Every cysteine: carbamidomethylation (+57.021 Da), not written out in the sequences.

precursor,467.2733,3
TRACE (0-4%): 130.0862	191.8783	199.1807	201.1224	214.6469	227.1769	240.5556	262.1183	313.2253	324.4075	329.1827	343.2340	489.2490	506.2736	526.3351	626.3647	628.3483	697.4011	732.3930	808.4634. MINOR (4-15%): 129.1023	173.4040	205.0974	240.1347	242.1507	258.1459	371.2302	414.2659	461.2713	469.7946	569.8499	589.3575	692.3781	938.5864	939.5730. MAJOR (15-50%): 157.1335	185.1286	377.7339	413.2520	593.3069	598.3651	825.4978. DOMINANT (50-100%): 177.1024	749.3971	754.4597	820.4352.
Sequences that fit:
#1 GFGSLIAPVRPSAK (confidence 90%)
Modified residues: none
Chemical formula: C64H106N18O17
Monoisotopic mass: 1398.7983 Da
Bond coverage: 6 of 13
Protein match: N-acetyltransferase domain-containing protein (FEAC_27800, A0A0D8FQD7)
Residues: 139-152
Observed mass: 1398.798 Da
Order not shown by the fragments: G1-F2, P8-K14
Fragment assignments:
129.1023 → y1-H2O
130.0862 → y1-NH3
157.1335 → IA-CO internal
177.1024 → a2
185.1286 → IA internal
199.1807 → LI-CO internal
201.1224 → y2-NH3
205.0974 → b2
227.1769 → LI internal
240.1347 → GSL-H2O internal
258.1459 → GSL internal
262.1183 → b3
371.2302 → GSLI internal
377.7339 → y7^2+
413.2520 → y8^2+
461.2713 → parent-H2O^3+
469.7946 → y9^2+
526.3351 → y10^2+
569.8499 → y11^2+
589.3575 → y12-H2O^2+
598.3651 → y12^2+
628.3483 → b7-H2O
754.4597 → y7
808.4634 → y8-NH3
825.4978 → y8
938.5864 → y9

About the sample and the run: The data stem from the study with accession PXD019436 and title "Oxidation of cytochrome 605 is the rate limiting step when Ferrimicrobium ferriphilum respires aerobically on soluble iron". The sample comes from Ferrimicrobium acidiphilum DSM 19497. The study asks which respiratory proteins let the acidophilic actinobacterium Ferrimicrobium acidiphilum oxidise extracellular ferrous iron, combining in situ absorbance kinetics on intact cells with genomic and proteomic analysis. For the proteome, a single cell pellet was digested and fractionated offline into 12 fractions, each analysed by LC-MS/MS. Experimental condition: strain: DSM 19497; material: cells. Enzymatic digestion was performed using trypsin. Mass spectrometer Orbitrap Fusion, fragmentation HCD.